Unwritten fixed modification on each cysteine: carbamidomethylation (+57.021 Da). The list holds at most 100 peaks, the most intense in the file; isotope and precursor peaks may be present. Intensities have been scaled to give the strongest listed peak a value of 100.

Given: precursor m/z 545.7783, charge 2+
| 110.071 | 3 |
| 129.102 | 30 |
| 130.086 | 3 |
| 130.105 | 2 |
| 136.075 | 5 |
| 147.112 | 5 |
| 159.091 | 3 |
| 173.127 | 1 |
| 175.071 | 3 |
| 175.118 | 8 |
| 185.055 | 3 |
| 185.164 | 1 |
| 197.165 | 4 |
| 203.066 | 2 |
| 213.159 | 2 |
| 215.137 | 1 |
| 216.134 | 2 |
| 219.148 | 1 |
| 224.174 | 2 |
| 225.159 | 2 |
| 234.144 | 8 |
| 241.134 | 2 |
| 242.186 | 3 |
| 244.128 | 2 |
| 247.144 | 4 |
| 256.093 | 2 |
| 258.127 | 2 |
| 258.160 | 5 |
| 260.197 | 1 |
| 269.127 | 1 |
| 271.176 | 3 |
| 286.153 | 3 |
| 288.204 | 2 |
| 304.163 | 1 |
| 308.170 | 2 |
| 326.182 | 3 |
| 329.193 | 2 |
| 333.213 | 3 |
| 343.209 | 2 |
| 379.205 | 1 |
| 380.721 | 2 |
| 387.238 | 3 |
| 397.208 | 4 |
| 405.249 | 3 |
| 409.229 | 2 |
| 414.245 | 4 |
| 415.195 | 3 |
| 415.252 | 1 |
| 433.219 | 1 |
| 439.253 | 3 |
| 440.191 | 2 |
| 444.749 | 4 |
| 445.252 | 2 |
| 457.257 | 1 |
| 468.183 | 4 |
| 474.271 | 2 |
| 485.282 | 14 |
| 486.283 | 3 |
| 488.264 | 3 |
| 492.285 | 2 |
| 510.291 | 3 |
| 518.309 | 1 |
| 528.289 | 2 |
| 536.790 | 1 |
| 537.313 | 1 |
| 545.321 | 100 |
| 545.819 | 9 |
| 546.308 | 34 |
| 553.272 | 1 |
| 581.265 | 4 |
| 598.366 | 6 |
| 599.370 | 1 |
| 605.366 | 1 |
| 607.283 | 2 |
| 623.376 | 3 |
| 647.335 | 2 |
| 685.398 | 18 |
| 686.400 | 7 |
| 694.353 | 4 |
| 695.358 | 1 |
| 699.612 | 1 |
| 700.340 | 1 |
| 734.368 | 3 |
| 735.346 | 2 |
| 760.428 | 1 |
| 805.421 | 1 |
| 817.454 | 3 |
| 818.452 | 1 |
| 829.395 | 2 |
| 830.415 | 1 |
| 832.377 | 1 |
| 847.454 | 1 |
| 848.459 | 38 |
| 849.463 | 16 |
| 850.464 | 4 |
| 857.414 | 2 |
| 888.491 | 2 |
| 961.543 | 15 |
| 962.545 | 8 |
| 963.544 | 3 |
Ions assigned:
147.112	y1
234.144	y2
397.208	y3
510.291	y4
623.376	y5
760.428	y6
380.721	y6^2
817.454	y7
409.229	y7^2
888.491	y8
444.749	y8^2
488.264	y9^2
203.066	b2
468.183	b5
581.265	b6
694.353	b7
857.414	b8
129.102	y1-H2O
130.086	y1-NH3
216.134	y2-H2O
492.285	y4-H2O
605.366	y5-H2O
185.055	b2-H2O
256.093	b3-H2O
175.071	a2
553.272	a6
308.170	internal-GHI
379.205	internal-AGHI
110.071	imm H
136.075	imm Y
130.105	y1-H2O iso1
445.252	y8^2 iso1
695.358	b7 iso1
818.452	y7 iso1
Proposed peptide: DSAGHILYSK (firm)
Modifications: none
Monoisotopic mass: 1089.5455 Da
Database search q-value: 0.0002
Protein's organism: Homo sapiens
Termini: one end was not made by the enzyme

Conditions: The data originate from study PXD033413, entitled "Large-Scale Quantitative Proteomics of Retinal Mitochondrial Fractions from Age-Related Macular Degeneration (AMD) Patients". Biological source: Homo sapiens. Recorded for this sample: material: retinal pigment epithelium, organelle-enriched fraction; clinical group: early AMD (Minnesota Grading System stage 2). Protein cleavage by trypsin. Mass spectrometer: Orbitrap Fusion Lumos.